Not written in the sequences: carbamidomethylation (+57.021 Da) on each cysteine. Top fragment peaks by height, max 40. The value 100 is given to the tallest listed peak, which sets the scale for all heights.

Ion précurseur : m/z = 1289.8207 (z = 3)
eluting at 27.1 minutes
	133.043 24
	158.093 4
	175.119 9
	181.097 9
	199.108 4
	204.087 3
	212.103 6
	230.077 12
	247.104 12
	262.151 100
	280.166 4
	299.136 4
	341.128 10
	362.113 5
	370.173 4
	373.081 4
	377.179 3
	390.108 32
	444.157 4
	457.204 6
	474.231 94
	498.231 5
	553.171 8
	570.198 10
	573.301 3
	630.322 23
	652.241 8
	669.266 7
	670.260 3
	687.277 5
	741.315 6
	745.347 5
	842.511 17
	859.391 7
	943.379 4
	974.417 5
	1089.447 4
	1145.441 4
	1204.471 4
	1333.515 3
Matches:
1. DNCPTVPNSAQQDSDSDGQGDACDEDDDNDGVPDSR (confidence 90%)
Modified residues: only the fixed ones | Matched intensity: 83% | Bond coverage: 15 of 35 | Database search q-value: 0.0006 | Protein: Cartilage oligomeric matrix protein (COMP, F6U3D3) | Residues: 450-485 | Species: Equus caballus | Neutral mass: 3866.440 Da
Fragment ions: 262.151 is y2, 474.231 is y4, 390.108 is b3, 133.043 is imm(C(cam)), 630.322 is y6, 230.077 is b2, 570.198 is b5-H2O, 175.119 is y1, 181.097 is int PT-H2O, 669.266 is b6-H2O, 859.391 is y8, 457.204 is y4-NH3, 212.103 is int PN, 362.113 is a3, 687.277 is b6, 498.231 is int PNSAQ, 974.417 is y9, 745.347 is y7, 373.081 is b3-NH3, 1089.447 is y10, 199.108 is int PT, 1204.471 is y11, 370.173 is int PNSA, 158.093 is y1-NH3, 299.136 is int PNS, 573.301 is y5, 377.179 is y3, 1333.515 is y12

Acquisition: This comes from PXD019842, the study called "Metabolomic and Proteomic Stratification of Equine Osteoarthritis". The origin of the sample is Equus caballus. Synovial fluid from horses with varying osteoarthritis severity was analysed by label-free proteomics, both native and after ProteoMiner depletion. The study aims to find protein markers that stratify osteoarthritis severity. Conditions of this sample: material: synovial fluid; extract: native (no depletion). Proteolytic enzyme: trypsin. The experiment used Q Exactive as its mass spectrometer.